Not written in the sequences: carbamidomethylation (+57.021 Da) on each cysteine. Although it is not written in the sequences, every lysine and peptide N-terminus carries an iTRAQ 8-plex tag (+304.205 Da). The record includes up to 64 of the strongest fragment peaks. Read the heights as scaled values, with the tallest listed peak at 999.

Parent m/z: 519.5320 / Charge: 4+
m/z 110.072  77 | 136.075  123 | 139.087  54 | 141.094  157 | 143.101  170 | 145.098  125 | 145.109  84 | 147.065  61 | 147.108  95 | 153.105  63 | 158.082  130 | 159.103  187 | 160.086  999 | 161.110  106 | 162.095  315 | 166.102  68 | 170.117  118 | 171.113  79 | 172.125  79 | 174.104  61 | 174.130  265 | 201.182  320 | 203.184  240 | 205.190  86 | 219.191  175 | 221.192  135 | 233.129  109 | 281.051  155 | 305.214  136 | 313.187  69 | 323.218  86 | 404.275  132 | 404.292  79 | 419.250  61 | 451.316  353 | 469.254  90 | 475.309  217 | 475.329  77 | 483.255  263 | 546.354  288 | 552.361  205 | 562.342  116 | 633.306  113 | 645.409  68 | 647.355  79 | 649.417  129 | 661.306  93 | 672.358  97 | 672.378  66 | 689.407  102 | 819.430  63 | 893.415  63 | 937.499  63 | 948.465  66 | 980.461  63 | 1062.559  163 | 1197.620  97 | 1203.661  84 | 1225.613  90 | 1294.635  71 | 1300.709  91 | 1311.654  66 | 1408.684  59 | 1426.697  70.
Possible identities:
  GGNRFEPYSNPTK - very strong, 99%
PTMs: only the fixed ones
Theoretical neutral mass: 2074.1057 Da
Error: -3.3 ppm
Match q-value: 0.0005
Protein match: Heterogeneous nuclear ribonucleoprotein M (Hnrnpm, Q9D0E1)
Position in protein: 56-68
Taxon: Mus musculus
Measured neutral mass: 2074.099 Da
Peak labels:
- 136.08: imm(Y)
- 305.21: cleaved tag
- 419.25: b2
- 451.32: y1
- 483.26: b6^2
- 552.36: y2
- 649.42: y3
- 672.38: b4-NH3
- 689.41: b4
- 819.43: b5-NH3
- 948.47: b6-NH3
- 1062.56: b7
- 1197.62: a8
- 1225.61: b8
- 1294.64: b9-H2O
- 1408.68: b10-H2O
- 1426.70: b10

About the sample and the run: Species of origin: Mus musculus. Sample details: material: cultured fibroblast cells; time: 24 h treatment; medium: DMEM with 10% fetal bovine serum; mixed in run: normal NIH-3T3 and Ras-transformed NIH-3T3 cells treated with vehicle (DMSO), geldanamycin, PU-H71 or pochoxime A. Digest: trypsin. Instrument = TripleTOF 5600.